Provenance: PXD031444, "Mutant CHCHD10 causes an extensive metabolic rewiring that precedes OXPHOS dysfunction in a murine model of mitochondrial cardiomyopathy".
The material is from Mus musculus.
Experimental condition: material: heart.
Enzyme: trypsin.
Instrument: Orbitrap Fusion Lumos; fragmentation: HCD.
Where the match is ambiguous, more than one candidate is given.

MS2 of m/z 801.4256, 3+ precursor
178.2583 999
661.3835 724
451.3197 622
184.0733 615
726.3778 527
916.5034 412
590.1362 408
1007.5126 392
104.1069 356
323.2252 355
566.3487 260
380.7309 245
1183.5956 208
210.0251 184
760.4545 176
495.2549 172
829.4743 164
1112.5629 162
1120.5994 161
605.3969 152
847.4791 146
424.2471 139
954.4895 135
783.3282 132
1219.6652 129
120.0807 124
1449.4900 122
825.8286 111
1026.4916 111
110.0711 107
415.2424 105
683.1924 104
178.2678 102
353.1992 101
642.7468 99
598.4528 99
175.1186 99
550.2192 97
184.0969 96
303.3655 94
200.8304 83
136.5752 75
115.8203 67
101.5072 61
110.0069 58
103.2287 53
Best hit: (+304.21)-LGGEVSC(+57.02)LVAGTK(+100.02)C(+57.02)DK(+304.21), 90%
Mods: a TMTpro tag on the N-terminus, carbamidomethylation on C7, succinylation on K13, carbamidomethylation on C14 and a TMTpro tag on K16 | Chemical formula: C89[13C]14H174N22[15N]4O34S2 | Mass error: +3.0 ppm | Matched intensity: 38% | Cleavages seen: 11 of 15 | Protein: Electron transfer flavoprotein subunit alpha, mitochondrial (Etfa, Q99LC5) | Residues: 47-62
Fragment ions:
ion	m/z
y1	451.32
y2	566.35
b4	661.38
y3	726.38
b5	760.45
b6-H2O	829.47
b6	847.48
y4	954.49
b7	1007.51
y6	1112.56
b8	1120.60
y7	1183.60
b9	1219.67